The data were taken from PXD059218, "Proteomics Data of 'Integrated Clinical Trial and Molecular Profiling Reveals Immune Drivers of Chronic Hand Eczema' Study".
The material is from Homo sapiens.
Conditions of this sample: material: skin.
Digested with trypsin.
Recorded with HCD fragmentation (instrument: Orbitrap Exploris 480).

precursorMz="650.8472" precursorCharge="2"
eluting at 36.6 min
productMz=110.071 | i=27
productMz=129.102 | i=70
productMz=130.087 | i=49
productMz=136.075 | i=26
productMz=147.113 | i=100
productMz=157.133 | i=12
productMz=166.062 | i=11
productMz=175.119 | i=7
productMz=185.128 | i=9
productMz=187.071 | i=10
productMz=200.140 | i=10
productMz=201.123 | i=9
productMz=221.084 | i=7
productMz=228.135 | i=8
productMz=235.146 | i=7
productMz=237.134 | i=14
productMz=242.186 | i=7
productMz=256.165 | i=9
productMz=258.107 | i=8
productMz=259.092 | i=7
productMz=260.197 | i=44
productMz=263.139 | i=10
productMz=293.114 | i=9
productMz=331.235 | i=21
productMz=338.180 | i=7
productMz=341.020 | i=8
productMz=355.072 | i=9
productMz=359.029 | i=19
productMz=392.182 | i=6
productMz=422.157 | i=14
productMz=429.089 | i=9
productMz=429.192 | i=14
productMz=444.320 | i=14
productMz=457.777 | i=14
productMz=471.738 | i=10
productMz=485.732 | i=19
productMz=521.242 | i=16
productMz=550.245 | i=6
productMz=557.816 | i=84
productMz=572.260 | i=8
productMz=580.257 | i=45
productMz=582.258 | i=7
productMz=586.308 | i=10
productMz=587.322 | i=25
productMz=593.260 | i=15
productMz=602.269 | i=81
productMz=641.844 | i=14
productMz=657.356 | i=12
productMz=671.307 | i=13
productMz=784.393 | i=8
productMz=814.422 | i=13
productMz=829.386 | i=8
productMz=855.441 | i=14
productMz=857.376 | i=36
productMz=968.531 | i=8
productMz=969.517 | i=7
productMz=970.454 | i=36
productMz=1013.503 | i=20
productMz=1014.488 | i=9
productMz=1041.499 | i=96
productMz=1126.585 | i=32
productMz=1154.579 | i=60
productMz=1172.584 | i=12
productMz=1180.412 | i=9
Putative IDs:
* ADAEQRGELAIK (prob. 0.50)
* ADAEQRGELALK (prob. 0.50)
These differ only by I and L, which have the same mass.
Annotated peaks, taking the likeliest candidate: y1-18 at 129.10; y1-17 at 130.09; y1 at 147.11; int LA-28 at 157.13; int LA at 185.13; b2 at 187.07; y2-18 at 242.19; b3 at 258.11; y2 at 260.20; y3 at 331.24; b8(2+) at 429.19; y4 at 444.32; y8(2+) at 457.78; b9(2+) at 485.73; b10(2+) at 521.24; y10(2+) at 557.82; p-18(2+) at 641.84; b6 at 671.31; b8 at 857.38; b9 at 970.45; a10 at 1013.50; b10 at 1041.50; a11 at 1126.59; b11 at 1154.58